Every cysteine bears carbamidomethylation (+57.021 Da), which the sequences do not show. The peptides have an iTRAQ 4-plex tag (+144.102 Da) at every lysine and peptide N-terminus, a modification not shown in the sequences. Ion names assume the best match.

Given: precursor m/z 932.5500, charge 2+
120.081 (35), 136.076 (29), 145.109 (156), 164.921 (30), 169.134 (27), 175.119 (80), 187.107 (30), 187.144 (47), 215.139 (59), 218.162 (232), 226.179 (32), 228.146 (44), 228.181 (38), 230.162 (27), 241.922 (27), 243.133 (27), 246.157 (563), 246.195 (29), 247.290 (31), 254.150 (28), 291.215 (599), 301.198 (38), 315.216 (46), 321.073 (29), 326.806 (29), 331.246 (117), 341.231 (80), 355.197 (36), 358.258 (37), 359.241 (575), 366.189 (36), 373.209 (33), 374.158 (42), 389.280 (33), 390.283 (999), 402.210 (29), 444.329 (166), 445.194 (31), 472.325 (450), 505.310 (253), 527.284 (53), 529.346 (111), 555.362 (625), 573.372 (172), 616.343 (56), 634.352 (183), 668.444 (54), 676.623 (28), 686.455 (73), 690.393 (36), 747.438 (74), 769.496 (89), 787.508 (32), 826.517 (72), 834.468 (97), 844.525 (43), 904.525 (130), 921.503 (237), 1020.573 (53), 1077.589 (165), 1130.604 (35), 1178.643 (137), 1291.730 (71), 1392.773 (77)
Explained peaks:
291.215 y1 +K
390.283 y2 +V
505.310 y3 +D
634.352 y4 +E
747.438 y5 +L
834.468 y6 +S
921.503 y7 +S
1020.573 y8 +V
1077.589 y9 +G
1178.643 y10 +T
1291.730 y11 +L
1392.773 y12 +T
246.157 b1 +T
359.241 b2 +I
472.325 b3 +L
573.372 b4 +T
686.455 b5 +L
787.508 b6 +T
844.525 b7 +G
616.343 y4-H2O
341.231 b2-H2O
555.362 b4-H2O
668.444 b5-H2O
769.496 b6-H2O
826.517 b7-H2O
218.162 a1
331.246 a2
444.329 a3
187.107 internal VS
187.144 internal LT-CO
215.139 internal LT
243.133 internal LE
373.209 internal TLTG
445.194 internal SLED
145.109 whole tag
Sequence: TILTLTGVSSLEDVK (prob. 99%)
Molecular formula: C77[13C]6H146N18[15N]2O27 | Calculated mass: 1863.0808 Da | Cleavages seen: 14 of 14 | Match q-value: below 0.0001 | Protein: Glycerol-3-phosphate phosphatase (Pgp, Q8CHP8) | Residues: 276-290 | Protein's organism: Mus musculus | Measured neutral mass: 1863.085 Da | Residues the ladder does not order: none

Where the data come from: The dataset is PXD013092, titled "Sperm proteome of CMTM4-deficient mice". Material from Mus musculus was analysed. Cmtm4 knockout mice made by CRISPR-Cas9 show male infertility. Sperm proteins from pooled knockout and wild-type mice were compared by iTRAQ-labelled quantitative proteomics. Sample conditions: material: sperm; itraq mix: Cmtm4 knockout and wild type. Digested with trypsin. These spectra were measured on Q Exactive.